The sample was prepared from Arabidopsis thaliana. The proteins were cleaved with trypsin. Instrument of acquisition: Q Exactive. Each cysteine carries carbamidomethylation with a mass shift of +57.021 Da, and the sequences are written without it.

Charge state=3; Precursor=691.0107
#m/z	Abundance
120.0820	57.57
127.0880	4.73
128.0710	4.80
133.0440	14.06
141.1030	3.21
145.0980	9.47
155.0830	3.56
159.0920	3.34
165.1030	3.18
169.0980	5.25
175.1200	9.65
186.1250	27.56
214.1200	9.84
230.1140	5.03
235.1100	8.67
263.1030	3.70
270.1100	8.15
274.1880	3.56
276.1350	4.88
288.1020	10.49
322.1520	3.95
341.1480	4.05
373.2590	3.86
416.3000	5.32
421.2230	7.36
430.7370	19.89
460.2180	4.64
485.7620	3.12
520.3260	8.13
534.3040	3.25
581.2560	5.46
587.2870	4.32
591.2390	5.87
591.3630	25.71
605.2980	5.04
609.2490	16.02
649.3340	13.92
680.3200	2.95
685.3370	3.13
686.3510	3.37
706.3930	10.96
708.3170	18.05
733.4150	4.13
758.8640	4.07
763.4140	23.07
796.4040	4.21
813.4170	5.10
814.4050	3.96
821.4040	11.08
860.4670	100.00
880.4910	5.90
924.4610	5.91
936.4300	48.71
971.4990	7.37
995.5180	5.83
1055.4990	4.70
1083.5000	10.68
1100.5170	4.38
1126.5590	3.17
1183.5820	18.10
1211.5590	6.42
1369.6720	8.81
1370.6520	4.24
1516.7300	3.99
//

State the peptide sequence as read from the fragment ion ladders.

Precursor m/z = 691.0107, charge = 3+, neutral mass = 2070.010 Da.

y series, read from the C-terminus, beginning at water plus a proton (19.018):
y1 175.1200: +156.1022 = R
y2 274.1880: +99.0680 = V
y3 373.2590: +99.0710 = V
y4 520.3260: +147.0670 = F
y5 591.3630: +71.0370 = A
y6 706.3930: +115.0300 = D
y7 763.4140: +57.0210 = G
y8 860.4670: +97.0530 = P
From the final y ion to the whole peptide (MH+): 1210.55 = an unread stretch

b series read N-terminus first; origin at a proton (1.007):
b1 128.0710: +127.0637 = V with the terminal +27.99
b2 288.1020: +160.0310 = C(+57.02)
b? 609.2490: +321.1470 = an unread stretch
b? 708.3170: +99.0680 = V
b? 821.4040: +113.0870 = L/I
b? 936.4300: +115.0260 = D
b? 1083.5000: +147.0700 = F
b? 1211.5590: +128.0590 = Q

What the steps support is [+27.9949]-VC[321.1470]VLDFQPGDAFVVR; they leave the rest open. Mass does not tell L from I, so L stands for either.

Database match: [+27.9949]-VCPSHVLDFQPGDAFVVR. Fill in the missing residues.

321.1470 Da is PSH, whose residues add up to 321.144.
The whole peptide comes to 2069.999 Da, against 2070.010 measured.

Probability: 90%
Peak assignments: [(120.0820, "Imm-F"), (127.0880, "internal-PG-CO"), (128.0710, "b1+"), (133.0440, "Imm-C(cam)"), (155.0830, "internal-PG"), (175.1200, "y1+"), (235.1100, "internal-DF-CO"), (263.1030, "internal-DF"), (270.1100, "internal-PGD"), (274.1880, "y2+"), (276.1350, "internal-FQ"), (288.1020, "b2+"), (322.1520, "internal-PSH"), (341.1480, "internal-PGDA"), (373.2590, "y3+"), (421.2230, "internal-PSHV"), (430.7370, "y8++"), (485.7620, "y9-H2O++"), (520.3260, "y4+"), (534.3040, "internal-PSHVL"), (581.2560, "a5+"), (587.2870, "internal-PGDAFV"), (591.2390, "b5-H2O+"), (591.3630, "y5+"), (609.2490, "b5+"), (649.3340, "internal-PSHVLD"), (680.3200, "a6+"), (685.3370, "precursor-NH3+++"), (706.3930, "y6+"), (708.3170, "b6+"), (763.4140, "y7+"), (821.4040, "b7+"), (860.4670, "y8+"), (936.4300, "b8+"), (971.4990, "y9-NH3+"), (1055.4990, "a9+"), (1083.5000, "b9+"), (1211.5590, "b10+")]